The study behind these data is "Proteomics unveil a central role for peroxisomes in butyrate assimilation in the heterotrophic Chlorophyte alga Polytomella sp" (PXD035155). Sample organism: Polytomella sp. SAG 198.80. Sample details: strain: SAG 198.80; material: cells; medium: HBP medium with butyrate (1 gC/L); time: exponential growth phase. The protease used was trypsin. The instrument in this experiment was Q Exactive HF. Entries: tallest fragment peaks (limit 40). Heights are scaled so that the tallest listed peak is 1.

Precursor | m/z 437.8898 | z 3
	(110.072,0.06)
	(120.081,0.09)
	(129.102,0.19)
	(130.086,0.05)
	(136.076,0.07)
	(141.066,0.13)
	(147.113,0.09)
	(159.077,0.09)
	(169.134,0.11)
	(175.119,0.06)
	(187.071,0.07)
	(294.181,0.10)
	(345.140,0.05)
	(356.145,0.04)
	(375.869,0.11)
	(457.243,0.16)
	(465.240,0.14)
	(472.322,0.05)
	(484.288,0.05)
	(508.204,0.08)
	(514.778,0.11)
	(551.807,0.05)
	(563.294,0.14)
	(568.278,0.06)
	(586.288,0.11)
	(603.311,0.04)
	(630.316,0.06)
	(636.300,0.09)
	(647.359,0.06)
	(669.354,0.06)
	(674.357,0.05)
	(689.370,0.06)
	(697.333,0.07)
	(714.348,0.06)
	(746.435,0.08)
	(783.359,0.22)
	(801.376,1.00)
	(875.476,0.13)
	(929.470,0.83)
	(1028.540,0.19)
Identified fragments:
  147.113 y1
  294.181 y2
  457.243 y3
  586.288 y4
  714.348 y5
  801.376 y6
  929.470 y7
  465.240 y7++
  1028.540 y8
  514.778 y8++
  563.294 y9++
  375.869 y9+++
  187.071 b2
  129.102 y1-H2O
  130.086 y1-NH3
  568.278 y4-H2O
  783.359 y6-H2O
  159.077 a2
  345.140 int(SQE)
  508.204 int(SQEY)
  669.354 int(PVKSQE)
  120.081 immonium F
  136.076 immonium Y
Best match: ADPVKSQEYFK 99%
Modified residues: none; Monoisotopic mass: 1310.6507 Da; Bond coverage: 9 of 10